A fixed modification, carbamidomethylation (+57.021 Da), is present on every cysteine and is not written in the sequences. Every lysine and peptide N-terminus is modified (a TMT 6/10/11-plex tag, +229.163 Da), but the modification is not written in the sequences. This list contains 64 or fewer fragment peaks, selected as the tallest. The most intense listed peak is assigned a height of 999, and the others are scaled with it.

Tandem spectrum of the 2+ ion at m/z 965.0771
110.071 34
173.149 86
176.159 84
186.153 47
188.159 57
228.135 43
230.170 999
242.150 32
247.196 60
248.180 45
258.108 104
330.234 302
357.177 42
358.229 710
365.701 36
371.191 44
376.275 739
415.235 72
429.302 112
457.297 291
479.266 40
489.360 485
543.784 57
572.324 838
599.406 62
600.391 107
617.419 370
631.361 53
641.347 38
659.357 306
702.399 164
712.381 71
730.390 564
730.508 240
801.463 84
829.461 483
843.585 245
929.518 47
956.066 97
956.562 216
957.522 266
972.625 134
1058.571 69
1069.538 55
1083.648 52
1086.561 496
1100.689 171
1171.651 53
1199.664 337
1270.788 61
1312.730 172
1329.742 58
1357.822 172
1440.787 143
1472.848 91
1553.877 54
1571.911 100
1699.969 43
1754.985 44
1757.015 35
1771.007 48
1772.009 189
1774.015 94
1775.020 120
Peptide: QVDSAVQELLQLK (prob. 99%)
Chemical formula: C80[13C]8H151N19[15N]2O26
Calculated mass: 1928.1348 Da
Mass error: +2.5 ppm
Bonds covered: 12 of 12
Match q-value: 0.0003
From protein: Bifunctional glutamate/proline--tRNA ligase (Eprs1, Q8CGC7)
Position in protein: 927-939
Taxon: Mus musculus
Neutral mass: 1928.140 Da
Peptide ends: one end was not made by the enzyme
Peak labels:
y1: 376.28
y2: 489.36
y3: 617.42
y4: 730.51
y5: 843.59
y6: 972.63
y7: 1100.69
y9: 1270.79
y10: 1357.82
y11: 1472.85
y12: 1571.91
b1: 358.23
b2: 457.30
b3: 572.32
b4: 659.36
b5: 730.39
b6: 829.46
b7: 957.52
b8: 1086.56
b10: 1312.73
b11: 1440.79
b12: 1553.88
y3-H2O: 599.41
b4-H2O: 641.35
b5-H2O: 712.38
b8-NH3: 1069.54
a1: 330.23
a2: 429.30
a4: 631.36
a5: 702.40
a6: 801.46
a8: 1058.57
precursor-H2O(2+): 956.07
precursor-NH3(2+): 956.56
int VQ: 228.14
int LQ: 242.15
int QE: 258.11
int VQE: 357.18
int QEL: 371.19
cleaved tag: 230.17

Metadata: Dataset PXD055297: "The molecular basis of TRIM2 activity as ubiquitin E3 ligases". Species in the dataset: Homo sapiens and Mus musculus. Cleaved with trypsin. Which fragmentation method? HCD.